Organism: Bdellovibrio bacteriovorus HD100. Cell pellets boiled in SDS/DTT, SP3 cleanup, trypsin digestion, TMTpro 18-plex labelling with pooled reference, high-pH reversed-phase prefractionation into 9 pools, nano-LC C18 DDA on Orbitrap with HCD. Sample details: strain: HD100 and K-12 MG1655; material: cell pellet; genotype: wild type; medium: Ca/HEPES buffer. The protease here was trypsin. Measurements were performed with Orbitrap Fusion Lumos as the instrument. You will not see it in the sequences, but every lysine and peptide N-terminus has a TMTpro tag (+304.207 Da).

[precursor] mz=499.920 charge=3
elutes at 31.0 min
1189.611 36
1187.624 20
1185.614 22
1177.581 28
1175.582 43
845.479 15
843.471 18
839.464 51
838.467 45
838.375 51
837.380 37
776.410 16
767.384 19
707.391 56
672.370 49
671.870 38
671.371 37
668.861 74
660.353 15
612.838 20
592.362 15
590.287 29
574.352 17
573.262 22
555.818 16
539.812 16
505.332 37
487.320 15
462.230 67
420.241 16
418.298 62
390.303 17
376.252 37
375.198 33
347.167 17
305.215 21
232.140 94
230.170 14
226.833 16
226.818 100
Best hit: LSSDSNQSAER - firm, 99%
Molecular formula: C53[13C]7H101N17[15N]2O25
Monoisotopic mass: 1496.7392 Da
Matched intensity: 30%
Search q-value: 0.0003
Protein match: Chemotaxis protein (B9G79_06760, A0A1Z3N797)
Species: Bdellovibrio bacteriovorus
Observed mass: 1496.738 Da
Identified fragments:
1189.611 36 "unknown"
1187.624 20 "unknown"
1185.614 22 "unknown"
1177.581 28 "unknown"
1175.582 43 "unknown"
845.479 15 "unknown"
843.471 18 "unknown"
839.464 51 "unknown"
838.467 45 "unknown"
838.375 51 "unknown"
837.380 37 "unknown"
776.410 16 "b5-H2O"
767.384 19 "unknown"
707.391 56 "b4"
672.370 49 "unknown"
671.870 38 "unknown"
671.371 37 "unknown"
668.861 74 "unknown"
660.353 15 "unknown"
612.838 20 "unknown"
592.362 15 "b3"
590.287 29 "y5"
574.352 17 "b3-H2O"
573.262 22 "y5-NH3"
555.818 16 "unknown"
539.812 16 "unknown"
505.332 37 "b2"
487.320 15 "b2-H2O"
462.230 67 "y4"
420.241 16 "unknown"
418.298 62 "b1"
390.303 17 "a1"
376.252 37 "unknown"
375.198 33 "y3"
347.167 17 "unknown"
305.215 21 "cleaved tag"
232.140 94 "unknown"
230.170 14 "unknown"
226.833 16 "unknown"
226.818 100 "unknown"